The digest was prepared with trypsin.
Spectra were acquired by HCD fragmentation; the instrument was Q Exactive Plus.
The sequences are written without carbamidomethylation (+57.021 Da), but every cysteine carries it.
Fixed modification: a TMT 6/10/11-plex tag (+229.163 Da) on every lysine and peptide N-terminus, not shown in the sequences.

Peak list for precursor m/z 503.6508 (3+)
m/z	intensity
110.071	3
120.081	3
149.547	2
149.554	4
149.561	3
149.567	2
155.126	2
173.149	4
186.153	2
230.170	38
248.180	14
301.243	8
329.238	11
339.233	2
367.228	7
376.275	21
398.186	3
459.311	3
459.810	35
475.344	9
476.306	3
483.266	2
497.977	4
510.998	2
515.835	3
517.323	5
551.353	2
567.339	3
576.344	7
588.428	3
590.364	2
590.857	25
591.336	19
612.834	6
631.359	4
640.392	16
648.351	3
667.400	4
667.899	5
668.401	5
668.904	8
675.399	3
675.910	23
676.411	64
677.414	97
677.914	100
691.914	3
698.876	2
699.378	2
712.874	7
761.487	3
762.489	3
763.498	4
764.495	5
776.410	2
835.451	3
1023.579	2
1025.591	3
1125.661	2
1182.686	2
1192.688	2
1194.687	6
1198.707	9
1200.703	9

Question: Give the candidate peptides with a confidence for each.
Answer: VFDANKK
Confidence: 98%

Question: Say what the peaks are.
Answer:
- 120.081: immonium F
- 230.170: whole tag
- 301.243: a_1
- 329.238: b_1
- 376.275: y_1
- 459.810: y_4^2
- 476.306: b_2
- 497.977: precursor-NH3^3
- 517.323: y_5^2
- 567.339: b_6^2
- 590.857: y_6^2
- 591.336: b_3
- 776.410: b_5

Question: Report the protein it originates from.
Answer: FK506-binding protein 4 (FPR4, G0SC91, Chaetomium thermophilum), residues 413 to 419.

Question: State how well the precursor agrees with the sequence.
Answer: Computed m/z 503.6516, giving -1.7 ppm error.

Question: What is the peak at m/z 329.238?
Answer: The ion observed at m/z 329.238 is b_1. It represents the first residue (V), charge 1+.

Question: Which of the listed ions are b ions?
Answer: b1, b2, b3, b5 and b6.